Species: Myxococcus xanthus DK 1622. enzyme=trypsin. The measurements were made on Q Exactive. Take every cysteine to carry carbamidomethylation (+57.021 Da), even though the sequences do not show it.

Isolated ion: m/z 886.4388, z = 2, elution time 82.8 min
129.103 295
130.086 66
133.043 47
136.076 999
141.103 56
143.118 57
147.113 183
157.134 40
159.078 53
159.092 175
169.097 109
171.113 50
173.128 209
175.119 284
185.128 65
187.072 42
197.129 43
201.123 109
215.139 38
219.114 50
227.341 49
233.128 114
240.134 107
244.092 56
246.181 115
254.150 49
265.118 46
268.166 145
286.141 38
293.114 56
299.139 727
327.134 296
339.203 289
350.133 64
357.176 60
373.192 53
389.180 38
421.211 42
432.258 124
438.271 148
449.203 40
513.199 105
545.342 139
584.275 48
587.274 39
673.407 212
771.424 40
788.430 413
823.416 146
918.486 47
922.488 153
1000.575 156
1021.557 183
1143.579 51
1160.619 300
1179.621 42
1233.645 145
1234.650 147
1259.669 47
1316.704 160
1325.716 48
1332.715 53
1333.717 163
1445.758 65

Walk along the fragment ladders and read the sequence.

Precursor: m/z 886.4388; charge: 2+; neutral mass: 1770.863 Da.

y series, C-terminal residue first, counted from water plus a proton (19.018):
y1 147.113: +128.095 = K
y2 246.181: +99.068 = V
y3 432.258: +186.077 = W
y4 545.342: +113.084 = L/I
y5 673.407: +128.065 = Q
y6 788.430: +115.023 = D
y8 1000.575: +212.145 = a gap, perhaps L/I + V
y9 1160.619: +160.044 = C(+57.02)
y10 1259.669: +99.050 = V
y11 1316.704: +57.035 = G
y12 1445.758: +129.054 = E
From the end of the y ladder to the whole peptide (MH+): 326.11 = tentatively Y + Y

b ladder, starting at 1.007 for a proton, read from the N-terminus:
b2 327.134: +326.127 = tentatively Y + Y
b? 513.199: +186.065 = a gap, perhaps W, or A + D, or E + G

Together the steps give {326.127}EGVC{212.145}DQLWVK, with each open stretch written as its mass. Any L could be I.

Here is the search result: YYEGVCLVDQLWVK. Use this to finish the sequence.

- YY: calculated 326.127, observed 326.127
- LV: calculated 212.152, observed 212.145
Its calculated mass is 1770.865 Da, and the precursor gives 1770.863.

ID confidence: very strong, 99%
Identified fragments: 129.103 -> y1-H2O, 130.086 -> y1-NH3, 133.043 -> imm C(cam), 136.076 -> imm Y, 147.113 -> y1, 159.078 -> internal-EG-CO, 159.092 -> imm W, 187.072 -> internal-EG, 244.092 -> internal-DQ, 246.181 -> y2, 265.118 -> internal-YE-CO, 286.141 -> internal-EGV, 293.114 -> internal-YE, 299.139 -> a2, 327.134 -> b2, 350.133 -> internal-YEG, 357.176 -> internal-DQL, 373.192 -> internal-VCL, 432.258 -> y3, 449.203 -> internal-YEGV, 513.199 -> b4, 545.342 -> y4, 673.407 -> y5, 788.430 -> y6, 1000.575 -> y8, 1143.579 -> y9-NH3, 1160.619 -> y9, 1259.669 -> y10, 1316.704 -> y11, 1445.758 -> y12